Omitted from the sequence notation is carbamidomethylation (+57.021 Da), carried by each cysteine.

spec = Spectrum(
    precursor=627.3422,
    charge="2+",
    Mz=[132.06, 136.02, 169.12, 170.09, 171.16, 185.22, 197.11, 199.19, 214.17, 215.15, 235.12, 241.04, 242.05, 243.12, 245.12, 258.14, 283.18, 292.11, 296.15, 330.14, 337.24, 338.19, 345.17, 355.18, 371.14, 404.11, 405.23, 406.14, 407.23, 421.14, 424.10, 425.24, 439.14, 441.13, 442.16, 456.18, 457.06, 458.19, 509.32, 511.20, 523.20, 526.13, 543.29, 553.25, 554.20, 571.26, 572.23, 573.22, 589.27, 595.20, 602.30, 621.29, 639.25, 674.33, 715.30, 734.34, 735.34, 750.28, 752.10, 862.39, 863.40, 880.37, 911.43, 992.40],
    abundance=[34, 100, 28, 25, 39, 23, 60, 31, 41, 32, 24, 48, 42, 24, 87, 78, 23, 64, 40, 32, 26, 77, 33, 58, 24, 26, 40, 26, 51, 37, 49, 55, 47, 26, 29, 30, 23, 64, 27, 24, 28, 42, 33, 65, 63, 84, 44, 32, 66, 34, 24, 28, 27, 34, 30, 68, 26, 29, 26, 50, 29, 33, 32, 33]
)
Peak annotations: 132.06 y1; 245.12 y2; 355.18 b3; 442.16 b4; 589.27 b5; 752.10 b6; 880.37 b7; 337.24 b3-H2O; 338.19 b3-NH3; 214.17 a2; 136.02 imm Y
Call: QLLSFYQELL
P(correct): 99%
Bonds covered: 7 of 9; Protein's organism: Trichodesmium erythraeum; Residues whose order the peaks leave open: Q1-L3

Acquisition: Species: Trichodesmium erythraeum IMS101. Sample conditions: strain: IMS101. Proteolysis: trypsin. The instrument in this experiment was Orbitrap Fusion. Fragments were measured at unit resolution, so match them within 0.5 m/z.